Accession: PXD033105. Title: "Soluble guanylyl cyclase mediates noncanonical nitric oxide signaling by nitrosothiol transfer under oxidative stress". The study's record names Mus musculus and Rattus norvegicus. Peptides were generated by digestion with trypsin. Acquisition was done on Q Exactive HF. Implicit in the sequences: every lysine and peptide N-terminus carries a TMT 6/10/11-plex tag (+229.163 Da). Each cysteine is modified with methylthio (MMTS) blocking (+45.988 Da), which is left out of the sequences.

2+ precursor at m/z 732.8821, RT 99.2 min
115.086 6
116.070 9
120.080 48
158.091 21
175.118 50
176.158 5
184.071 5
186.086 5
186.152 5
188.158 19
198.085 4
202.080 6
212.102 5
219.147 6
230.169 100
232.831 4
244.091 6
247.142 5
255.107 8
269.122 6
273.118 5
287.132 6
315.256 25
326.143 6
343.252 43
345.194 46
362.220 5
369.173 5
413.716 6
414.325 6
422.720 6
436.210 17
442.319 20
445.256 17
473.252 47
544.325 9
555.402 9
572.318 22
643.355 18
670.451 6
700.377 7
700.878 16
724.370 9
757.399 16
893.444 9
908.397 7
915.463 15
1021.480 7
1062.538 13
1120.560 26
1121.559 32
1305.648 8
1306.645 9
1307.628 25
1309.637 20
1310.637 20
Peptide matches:
- DQVANSAFVER, probability 0.99
PTMs: only the fixed ones | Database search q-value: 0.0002 | Precursor neutral mass: 1463.750 Da | Stretches of unproven order: S6-A7, V9-E10
Identified fragments:
120.080  F immonium
158.091  y1-NH3
175.118  y1
184.071  int NS-H2O
186.086  int AN
202.080  int NS
219.147  int FV-CO
230.169  intact tag
247.142  int FV
255.107  int ANS-H2O
273.118  int ANS
287.132  y2-NH3
345.194  b1
445.256  a2
473.252  b2
544.325  a3
572.318  b3
643.355  b4
724.370  parent-NH3^2
757.399  b5
893.444  y8
915.463  b7
1062.538  b8
1120.560  y10
1121.559  y10 isotope